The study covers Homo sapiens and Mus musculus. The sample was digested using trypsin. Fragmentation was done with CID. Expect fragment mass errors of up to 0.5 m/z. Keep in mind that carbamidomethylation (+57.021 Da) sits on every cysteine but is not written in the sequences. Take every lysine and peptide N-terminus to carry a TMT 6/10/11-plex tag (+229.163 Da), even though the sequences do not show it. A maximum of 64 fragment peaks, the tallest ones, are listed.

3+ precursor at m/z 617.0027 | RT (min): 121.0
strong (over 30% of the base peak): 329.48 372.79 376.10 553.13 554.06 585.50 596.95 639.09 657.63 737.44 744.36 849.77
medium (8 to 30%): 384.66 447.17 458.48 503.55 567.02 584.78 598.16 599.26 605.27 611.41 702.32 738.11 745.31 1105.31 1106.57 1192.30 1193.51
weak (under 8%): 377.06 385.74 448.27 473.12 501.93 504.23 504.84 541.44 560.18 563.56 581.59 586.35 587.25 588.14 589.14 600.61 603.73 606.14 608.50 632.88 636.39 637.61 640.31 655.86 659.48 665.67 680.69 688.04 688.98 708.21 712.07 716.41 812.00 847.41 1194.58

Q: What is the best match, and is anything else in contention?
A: GDAPECFVSPLAK
Estimated confidence: 99%

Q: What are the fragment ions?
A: {"y4(2+)": 329.48, "y5(2+)": 372.79, "y1": 376.10, "y1 isotope": 377.06, "y2": 447.17, "y2 isotope": 448.27, "b3": 473.12, "b7(2+)": 503.55, "b8(2+)": 553.13, "y3": 560.18, "y8-18(2+) or y8-17(2+)": 567.02, "b9(2+)": 596.95, "b11(2+)": 702.32, "b12(2+)": 737.44, "y5": 744.36, "y5 isotope": 745.31, "b8": 1105.31, "b9": 1192.30}

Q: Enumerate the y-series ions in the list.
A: y1, y2, y3, y4 and y5.

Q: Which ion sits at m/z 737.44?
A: m/z 737.44 is identified as b12(2+), representing the first 12 residues (GDAPECFVSPLA), charge 2+.

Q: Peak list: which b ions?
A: b3, b7, b8, b9, b11 and b12.

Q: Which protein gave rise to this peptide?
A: Monofunctional C1-tetrahydrofolate synthase, mitochondrial (Mthfd1l, Q3V3R1, Mus musculus), residues 192 to 204.